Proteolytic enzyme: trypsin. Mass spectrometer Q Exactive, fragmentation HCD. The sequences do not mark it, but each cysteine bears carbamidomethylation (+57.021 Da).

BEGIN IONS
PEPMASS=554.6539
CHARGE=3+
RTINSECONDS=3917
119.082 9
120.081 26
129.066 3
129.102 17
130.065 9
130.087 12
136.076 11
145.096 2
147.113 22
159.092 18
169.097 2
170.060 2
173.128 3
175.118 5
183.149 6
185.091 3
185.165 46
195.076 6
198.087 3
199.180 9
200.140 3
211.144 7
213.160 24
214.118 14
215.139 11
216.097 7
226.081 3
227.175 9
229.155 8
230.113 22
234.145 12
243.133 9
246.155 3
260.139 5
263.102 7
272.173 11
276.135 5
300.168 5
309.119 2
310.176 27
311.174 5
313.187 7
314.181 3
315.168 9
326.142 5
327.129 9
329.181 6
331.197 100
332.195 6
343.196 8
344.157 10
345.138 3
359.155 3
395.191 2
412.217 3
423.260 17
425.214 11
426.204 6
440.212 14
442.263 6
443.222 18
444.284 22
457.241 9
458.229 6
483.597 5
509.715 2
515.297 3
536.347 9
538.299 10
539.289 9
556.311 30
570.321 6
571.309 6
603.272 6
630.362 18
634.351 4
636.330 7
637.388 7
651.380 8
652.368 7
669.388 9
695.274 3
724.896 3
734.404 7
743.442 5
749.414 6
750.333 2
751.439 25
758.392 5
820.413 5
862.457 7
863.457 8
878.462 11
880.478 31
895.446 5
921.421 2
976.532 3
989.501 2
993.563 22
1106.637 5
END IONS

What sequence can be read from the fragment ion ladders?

Precursor neutral mass is 1660.940 Da (m/z 554.6539, charge state 3+).

Beginning at water plus a proton (19.018), read the y ions from the C-terminus:
y1 147.113: +128.095 = K
y2 310.176: +163.063 = Y
y3 423.260: +113.084 = L/I
y4 536.347: +113.087 = L/I
y5 637.388: +101.041 = T
y6 751.439: +114.051 = N
y7 880.478: +129.039 = E
y8 993.563: +113.085 = L/I
y9 1106.637: +113.074 = L/I
Spacing between the final y ion and MH+: 555.31 = a gap of unknown composition

The b ions, taken from the N-terminus, build up from a proton (1.007):
b2 214.118: +213.111 = a gap that fits G + R, or N + V (order open)
b3 315.168: +101.050 = T
b4 443.222: +128.054 = Q
b5 556.311: +113.089 = L/I
b6 669.388: +113.077 = L/I

Partial sequence: {213.111}TQLLLENTLLYK. L is written for L/I.

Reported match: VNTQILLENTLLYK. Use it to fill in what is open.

Gap 213.111 -> VN (213.111)
Its calculated mass is 1660.940 Da, and the precursor gives 1660.940.

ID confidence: firm
Assigned peaks: y1 at 147.113, y2 at 310.176, y3 at 423.260, y4 at 536.347, y5 at 637.388, y6 at 751.439, y7 at 880.478, y8 at 993.563, y9 at 1106.637, b2 at 214.118, b3 at 315.168, b4 at 443.222, b5 at 556.311, b6 at 669.388, y1-18 at 129.102, y1-17 at 130.087, y6-17 at 734.404, y7-18 at 862.457, y7-17 at 863.457, y8-17 at 976.532, b4-18 at 425.214, b4-17 at 426.204, b5-18 at 538.299, b5-17 at 539.289, b6-18 at 651.380, b6-17 at 652.368, NTL-18 internal at 311.174, ENT-18 internal at 327.129, NTL internal at 329.181, TQI internal at 343.196, NTQ internal at 344.157, ENT internal at 345.138, NTLL internal at 442.263, NTQI internal at 457.241, imm Y at 136.076
Likely co-fragmented peptide: VIFDTGSSNLWIPSK (3+, m/z 555.29): b2 at 213.160, y2 at 234.145, y3 at 331.197, y4 at 444.284, y5 at 630.362, y6 at 743.442